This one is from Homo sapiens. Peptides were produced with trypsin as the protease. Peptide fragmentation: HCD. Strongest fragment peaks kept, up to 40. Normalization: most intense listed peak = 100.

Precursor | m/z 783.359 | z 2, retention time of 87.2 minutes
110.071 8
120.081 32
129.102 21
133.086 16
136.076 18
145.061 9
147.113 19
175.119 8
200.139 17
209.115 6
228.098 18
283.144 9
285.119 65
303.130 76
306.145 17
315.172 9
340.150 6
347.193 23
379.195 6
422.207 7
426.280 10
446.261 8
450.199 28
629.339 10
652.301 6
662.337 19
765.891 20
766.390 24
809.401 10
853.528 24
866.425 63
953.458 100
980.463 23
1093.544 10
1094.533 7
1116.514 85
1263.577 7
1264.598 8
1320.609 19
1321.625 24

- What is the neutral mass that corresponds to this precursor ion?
  1564.703 Da, calculated as (m/z − 1.00728) × 2.

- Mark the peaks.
  120.081 [immonium F], 129.102 [y1-18], 136.076 [immonium Y], 145.061 [b1], 147.113 [y1], 228.098 [b2-18], 285.119 [b3-18], 303.130 [b3], 306.145 [internal TGF], 347.193 [y3], 422.207 [a4], 446.261 [y4], 450.199 [b4], 652.301 [y12-17^2], 662.337 [y6], 809.401 [y7], 866.425 [y8], 953.458 [y9], 1116.514 [y10], 1320.609 [y12]

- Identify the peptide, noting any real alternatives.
  (carb)-TTGFYSGFSEVAEK (0.99)

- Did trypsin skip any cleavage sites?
  Zero missed sites.